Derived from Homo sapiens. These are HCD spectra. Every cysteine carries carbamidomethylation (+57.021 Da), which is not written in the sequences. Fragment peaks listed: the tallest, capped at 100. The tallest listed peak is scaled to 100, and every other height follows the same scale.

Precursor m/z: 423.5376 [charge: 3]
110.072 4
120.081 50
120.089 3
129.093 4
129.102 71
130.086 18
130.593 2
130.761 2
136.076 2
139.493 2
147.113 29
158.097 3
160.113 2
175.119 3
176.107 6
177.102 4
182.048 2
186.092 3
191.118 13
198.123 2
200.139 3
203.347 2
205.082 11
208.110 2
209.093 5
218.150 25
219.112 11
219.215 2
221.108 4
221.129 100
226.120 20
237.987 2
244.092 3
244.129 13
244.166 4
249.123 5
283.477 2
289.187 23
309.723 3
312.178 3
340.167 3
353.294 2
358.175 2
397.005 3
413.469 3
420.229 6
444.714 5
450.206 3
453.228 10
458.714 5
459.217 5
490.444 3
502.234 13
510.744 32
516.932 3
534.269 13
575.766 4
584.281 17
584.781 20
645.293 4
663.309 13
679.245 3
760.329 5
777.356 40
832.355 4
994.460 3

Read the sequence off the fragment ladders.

The precursor's neutral mass is 1267.591 Da, given m/z 423.5376 and charge 3+.

y ladder (C-terminus first), start = water + proton (19.018):
y1 147.113: +128.095 = K
y2 218.150: +71.037 = A
y3 289.187: +71.037 = A
y4 420.229: +131.042 = M
y5 534.269: +114.040 = N
y6 663.309: +129.040 = E
y7 777.356: +114.047 = N
Between the last y ion and the whole peptide (MH+): 491.24 = an open gap

Putting the steps together: [gap 491.24]NENMAAK. This is not a full sequence.

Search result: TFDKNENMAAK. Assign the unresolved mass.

TFDK weighs 491.238, for the gap of 491.24.
Calculated mass 1267.587 Da; observed 1267.591 Da.

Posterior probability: 0.99
Ions assigned: {"y1": 147.113, "y2": 218.150, "y3": 289.187, "y4": 420.229, "y5": 534.269, "y6": 663.309, "y7": 777.356, "y8^2": 453.228, "y9^2": 510.744, "y10^2": 584.281, "b2": 249.123, "y1-H2O": 129.102, "y1-NH3": 130.086, "y2-H2O": 200.139, "y6-H2O": 645.293, "y7-NH3": 760.329, "y8-NH3^2": 444.714, "y9-NH3^2": 502.234, "y10-NH3^2": 575.766, "b7-NH3": 832.355, "a2": 221.129, "internal-NE": 244.092, "internal-DK": 244.129, "internal-DKN": 358.175, "immonium F": 120.081, "y10^2 iso1": 584.781}